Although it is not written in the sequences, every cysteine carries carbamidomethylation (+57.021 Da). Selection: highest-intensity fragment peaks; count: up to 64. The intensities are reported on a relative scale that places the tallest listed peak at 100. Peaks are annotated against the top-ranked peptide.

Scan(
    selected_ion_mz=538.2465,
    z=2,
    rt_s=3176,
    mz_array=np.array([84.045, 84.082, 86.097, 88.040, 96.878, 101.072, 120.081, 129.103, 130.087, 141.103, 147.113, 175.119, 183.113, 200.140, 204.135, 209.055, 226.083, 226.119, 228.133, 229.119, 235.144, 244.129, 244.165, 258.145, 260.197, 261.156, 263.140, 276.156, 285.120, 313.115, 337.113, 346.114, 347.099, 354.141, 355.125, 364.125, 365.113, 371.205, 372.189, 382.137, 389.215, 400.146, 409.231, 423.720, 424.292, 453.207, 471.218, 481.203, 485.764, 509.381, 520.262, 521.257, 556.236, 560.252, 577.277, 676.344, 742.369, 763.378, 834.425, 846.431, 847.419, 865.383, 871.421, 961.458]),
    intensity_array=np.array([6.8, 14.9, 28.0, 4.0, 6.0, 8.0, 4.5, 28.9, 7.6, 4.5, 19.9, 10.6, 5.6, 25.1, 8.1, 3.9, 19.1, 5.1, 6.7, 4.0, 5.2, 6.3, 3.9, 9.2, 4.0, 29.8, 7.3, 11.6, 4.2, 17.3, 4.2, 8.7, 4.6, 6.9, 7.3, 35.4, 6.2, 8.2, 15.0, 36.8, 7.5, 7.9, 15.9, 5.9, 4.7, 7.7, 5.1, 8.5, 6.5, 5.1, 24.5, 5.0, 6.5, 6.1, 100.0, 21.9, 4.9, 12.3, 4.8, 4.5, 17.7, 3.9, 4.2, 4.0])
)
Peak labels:
- y1, 147.113
- y2, 261.156
- y3, 389.215
- y5, 577.277
- y6, 676.344
- y7, 763.378
- b2, 226.083
- b3, 313.115
- b4, 400.146
- b6, 556.236
- y1-H2O, 129.103
- y1-NH3, 130.087
- y2-NH3, 244.129
- y3-H2O, 371.205
- y3-NH3, 372.189
- y5-NH3, 560.252
- b2-NH3, 209.055
- b4-H2O, 382.137
- b5-H2O, 481.203
- a1, 84.045
- a3, 285.120
- immonium K-NH3, 84.082
- immonium Q, 101.072
Call: (-17.03)-QNSSVGMQNK - 99%
Modified residues: cyclisation to pyroglutamate on the N-terminus; Elemental formula: C42H70N14O17S; Calculated monoisotopic mass: 1074.4764 Da; Backbone bonds with an ion: 8 of 9; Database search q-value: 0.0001; Protein match: m7GpppN-mRNA hydrolase (DCP2, P53550); Location: 605-614; Taxon: Saccharomyces cerevisiae; Measured neutral mass: 1074.478 Da; Residues whose order the peaks leave open: Q1-N2

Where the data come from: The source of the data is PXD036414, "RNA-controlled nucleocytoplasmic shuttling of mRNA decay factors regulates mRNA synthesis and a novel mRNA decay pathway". The sample originates from Saccharomyces cerevisiae. The peptides result from digestion with trypsin. The measurements used Q Exactive as the mass spectrometer and HCD for fragmentation.